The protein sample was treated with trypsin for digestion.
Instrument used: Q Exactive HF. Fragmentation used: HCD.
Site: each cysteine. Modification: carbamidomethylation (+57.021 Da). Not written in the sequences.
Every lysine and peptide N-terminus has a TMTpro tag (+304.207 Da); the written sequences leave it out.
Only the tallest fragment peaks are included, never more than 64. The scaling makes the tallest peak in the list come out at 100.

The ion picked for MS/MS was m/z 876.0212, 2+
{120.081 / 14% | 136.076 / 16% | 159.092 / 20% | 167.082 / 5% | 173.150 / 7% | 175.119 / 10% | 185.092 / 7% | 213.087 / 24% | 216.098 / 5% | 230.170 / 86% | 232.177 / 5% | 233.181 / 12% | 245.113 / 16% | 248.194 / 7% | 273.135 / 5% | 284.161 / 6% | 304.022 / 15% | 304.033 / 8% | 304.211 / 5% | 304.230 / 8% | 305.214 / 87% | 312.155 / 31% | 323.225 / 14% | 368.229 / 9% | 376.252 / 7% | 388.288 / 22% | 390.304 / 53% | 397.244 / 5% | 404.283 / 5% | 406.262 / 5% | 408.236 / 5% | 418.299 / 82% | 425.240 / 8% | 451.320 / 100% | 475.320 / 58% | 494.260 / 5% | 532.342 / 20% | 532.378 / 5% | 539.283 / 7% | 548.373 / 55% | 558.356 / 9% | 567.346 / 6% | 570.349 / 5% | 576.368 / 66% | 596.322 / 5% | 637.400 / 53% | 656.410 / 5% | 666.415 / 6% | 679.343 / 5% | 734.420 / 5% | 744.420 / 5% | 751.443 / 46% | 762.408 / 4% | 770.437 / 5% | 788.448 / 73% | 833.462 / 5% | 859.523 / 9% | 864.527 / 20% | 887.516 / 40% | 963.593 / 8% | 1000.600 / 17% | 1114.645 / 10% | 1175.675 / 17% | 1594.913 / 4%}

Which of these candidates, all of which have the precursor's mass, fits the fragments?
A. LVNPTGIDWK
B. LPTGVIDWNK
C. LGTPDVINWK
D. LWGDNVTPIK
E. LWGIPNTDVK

C, namely LGTPDVINWK.

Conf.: 0.99
Explained peaks: [(451.320, "y1 +K"), (637.400, "y2 +W"), (751.443, "y3 +N"), (864.527, "y4 +I"), (963.593, "y5 +V"), (1175.675, "y7 +PD"), (418.299, "b1 +L"), (475.320, "b2 +G"), (576.368, "b3 +T"), (788.448, "b5 +PD"), (887.516, "b6 +V"), (1000.600, "b7 +I"), (1114.645, "b8 +N"), (734.420, "y3-NH3"), (558.356, "b3-H2O"), (770.437, "b5-H2O"), (390.304, "a1"), (548.373, "a3"), (859.523, "a6"), (185.092, "internal-PD-CO"), (213.087, "internal-PD"), (312.155, "internal-PDV"), (425.240, "internal-PDVI"), (539.283, "internal-PDVIN"), (159.092, "immonium W"), (305.214, "cleaved tag")]